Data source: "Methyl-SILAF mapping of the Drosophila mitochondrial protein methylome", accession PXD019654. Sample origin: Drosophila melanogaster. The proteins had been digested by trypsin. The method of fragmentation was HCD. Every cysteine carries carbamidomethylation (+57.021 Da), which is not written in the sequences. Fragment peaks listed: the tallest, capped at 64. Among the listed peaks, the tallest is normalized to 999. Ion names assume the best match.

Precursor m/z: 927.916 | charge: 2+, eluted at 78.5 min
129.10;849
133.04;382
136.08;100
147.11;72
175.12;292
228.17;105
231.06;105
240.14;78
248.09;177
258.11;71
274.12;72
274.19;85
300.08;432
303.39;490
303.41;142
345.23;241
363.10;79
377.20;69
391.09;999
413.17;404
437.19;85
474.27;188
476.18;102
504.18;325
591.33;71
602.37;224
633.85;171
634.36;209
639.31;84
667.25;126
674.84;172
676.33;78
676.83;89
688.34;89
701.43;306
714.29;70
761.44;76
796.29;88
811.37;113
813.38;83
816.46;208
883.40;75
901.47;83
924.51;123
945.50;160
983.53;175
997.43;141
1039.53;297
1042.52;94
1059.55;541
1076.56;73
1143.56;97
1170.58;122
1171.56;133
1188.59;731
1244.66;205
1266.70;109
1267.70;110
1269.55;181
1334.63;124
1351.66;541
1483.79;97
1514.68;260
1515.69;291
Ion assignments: {"b3": 391.09, "y10": 1188.59, "y9": 1059.55, "y11": 1351.66, "immonium C(cam)": 133.04, "b4": 504.18, "y6": 701.43, "y1": 175.12, "y3": 345.23, "y5": 602.37, "y7": 816.46, "y4": 474.27, "y8": 945.50, "y10-NH3": 1171.56, "b5": 667.25, "y11-NH3": 1334.63, "y10-H2O": 1170.58, "int VK": 228.17, "b2": 231.06, "a4": 476.18, "immonium Y": 136.08, "y9-NH3": 1042.52, "y11++ M+1": 676.83, "b6": 796.29, "int CLY": 437.19, "y2": 274.19, "a3": 363.10, "y11++": 676.33, "int CL": 274.12}
Peptide call: DDCLYENEDVKEAVR
Conf.: 99%
Modified residues: only the fixed ones; Chemical formula: C76H119N21O31S; Theoretical neutral mass: 1853.8102 Da; Bond coverage: 13 of 14; Protein match: Cytochrome b-c1 complex subunit 7 (UQCR-14, Q9VXI6); Position in protein: 34-48; Measured neutral mass: 1853.817 Da; Order taken from the database: none